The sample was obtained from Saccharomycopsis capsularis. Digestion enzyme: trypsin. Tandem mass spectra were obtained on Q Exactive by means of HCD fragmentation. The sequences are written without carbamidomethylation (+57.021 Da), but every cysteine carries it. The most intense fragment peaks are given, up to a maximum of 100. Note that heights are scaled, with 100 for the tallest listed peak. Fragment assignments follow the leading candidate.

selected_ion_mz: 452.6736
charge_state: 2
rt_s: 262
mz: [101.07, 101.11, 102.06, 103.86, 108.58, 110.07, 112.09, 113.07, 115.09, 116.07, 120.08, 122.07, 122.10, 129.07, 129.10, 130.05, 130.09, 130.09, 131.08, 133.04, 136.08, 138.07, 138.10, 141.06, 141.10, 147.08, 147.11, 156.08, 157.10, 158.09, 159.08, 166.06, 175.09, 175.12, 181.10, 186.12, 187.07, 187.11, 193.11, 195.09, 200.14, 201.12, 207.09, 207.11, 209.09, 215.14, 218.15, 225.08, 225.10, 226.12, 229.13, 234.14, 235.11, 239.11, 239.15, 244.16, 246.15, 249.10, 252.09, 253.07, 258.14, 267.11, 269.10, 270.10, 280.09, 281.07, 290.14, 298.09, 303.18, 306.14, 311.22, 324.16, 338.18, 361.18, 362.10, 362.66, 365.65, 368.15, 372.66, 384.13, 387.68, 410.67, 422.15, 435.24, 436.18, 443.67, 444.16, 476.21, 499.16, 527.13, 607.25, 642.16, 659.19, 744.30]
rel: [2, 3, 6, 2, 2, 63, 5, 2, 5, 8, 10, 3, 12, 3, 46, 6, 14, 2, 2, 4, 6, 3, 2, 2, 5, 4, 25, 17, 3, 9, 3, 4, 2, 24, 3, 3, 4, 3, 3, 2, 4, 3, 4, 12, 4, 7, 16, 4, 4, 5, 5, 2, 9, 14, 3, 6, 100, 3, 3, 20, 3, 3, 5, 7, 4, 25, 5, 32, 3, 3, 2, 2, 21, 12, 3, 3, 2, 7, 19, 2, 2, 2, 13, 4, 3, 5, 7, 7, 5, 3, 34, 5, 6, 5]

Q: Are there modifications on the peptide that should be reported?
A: No, none to report.

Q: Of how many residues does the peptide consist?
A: Its length is 7 residues.

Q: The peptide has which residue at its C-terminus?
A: R, that is, arginine.

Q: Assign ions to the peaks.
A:
110.07	imm(H)
112.09	imm(R-NH3)
133.04	a1
158.09	y1-NH3
159.08	int. DA-CO
175.12	y1
187.07	int. DA
229.13	y2-NH3
246.15	y2
269.10	int. HM
270.10	a2
280.09	b2-H2O
298.09	b2
361.18	y3
362.10	int. MDD
372.66	y6 2+
384.13	int. HMD
443.67	prec-H2O 2+
444.16	prec-NH3 2+
476.21	y4
499.16	int. HMDD
607.25	y5
659.19	b5
744.30	y6

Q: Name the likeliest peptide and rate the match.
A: CHMDDAR (very strong)

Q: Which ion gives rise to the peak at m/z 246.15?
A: The m/z 246.15 peak is y2, meaning the last 2 residues (AR), charge 1+.

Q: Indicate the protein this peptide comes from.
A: homocitrate synthase (DASC09_000470, A0AAV5QDG0, Saccharomycopsis crataegensis), residues 111 to 117.

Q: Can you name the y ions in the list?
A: y1, y2, y3, y4, y5 and y6.

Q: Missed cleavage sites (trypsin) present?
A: The peptide contains none.